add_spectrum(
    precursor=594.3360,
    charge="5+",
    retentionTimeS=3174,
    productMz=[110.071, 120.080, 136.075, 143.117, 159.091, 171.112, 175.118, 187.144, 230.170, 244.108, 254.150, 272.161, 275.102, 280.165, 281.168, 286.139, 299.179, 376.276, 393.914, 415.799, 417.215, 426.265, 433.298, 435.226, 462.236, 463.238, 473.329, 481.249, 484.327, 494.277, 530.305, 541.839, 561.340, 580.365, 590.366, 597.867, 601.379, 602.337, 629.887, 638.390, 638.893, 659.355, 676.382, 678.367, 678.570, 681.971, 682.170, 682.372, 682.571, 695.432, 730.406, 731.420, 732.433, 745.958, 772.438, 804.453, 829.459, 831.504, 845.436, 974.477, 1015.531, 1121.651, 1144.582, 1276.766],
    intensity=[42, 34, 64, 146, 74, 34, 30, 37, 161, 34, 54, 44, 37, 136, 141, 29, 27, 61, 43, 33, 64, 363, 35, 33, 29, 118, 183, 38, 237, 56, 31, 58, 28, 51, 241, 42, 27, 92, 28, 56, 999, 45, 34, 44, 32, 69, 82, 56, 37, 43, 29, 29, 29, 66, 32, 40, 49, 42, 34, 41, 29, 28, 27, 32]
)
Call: AVDEK[+229.1629]GWEYGITIPPDHK[+229.1629]PK[+229.1629] - 99%
Modified residues: a TMT 6/10/11-plex tag on K5, a TMT 6/10/11-plex tag on K18 and a TMT 6/10/11-plex tag on K20 | Elemental formula: C129[13C]12H218N29[15N]3O37 | Monoisotopic mass: 2966.6474 Da | Bond coverage: 15 of 19 | Protein's organism: Homo sapiens | Neutral mass: 2966.644 Da
Labelled peaks: 110.071 [immonium H], 136.075 [immonium Y], 143.117 [a2], 159.091 [immonium W], 171.112 [b2], 230.170 [whole tag], 244.108 [int GW], 254.150 [int GIT-H2O], 272.161 [int GIT], 286.139 [b3], 376.276 [y1], 393.914 [y6 3+], 415.799 [y3 2+], 426.265 [y7 3+], 435.226 [int YGIT], 473.329 [y2], 484.327 [y4 2+], 541.839 [y5 2+], 590.366 [y6 2+], 602.337 [int DEK[+229.1629]], 629.887 [y7-H2O 2+], 638.893 [y7 2+], 659.355 [int DEK[+229.1629]G], 695.432 [y8 2+], 730.406 [int EK[+229.1629]GW], 745.958 [y9 2+], 772.438 [b5], 804.453 [int PPDHK[+229.1629]], 829.459 [b6], 1015.531 [b7], 1144.582 [b8], 1276.766 [y7]

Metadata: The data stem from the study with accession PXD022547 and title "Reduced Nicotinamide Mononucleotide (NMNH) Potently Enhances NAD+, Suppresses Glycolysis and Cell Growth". Organism of origin: Homo sapiens. Sample details: material: cultured cells. Digestion: trypsin. MS/MS on Orbitrap Fusion Lumos, fragmentation by HCD.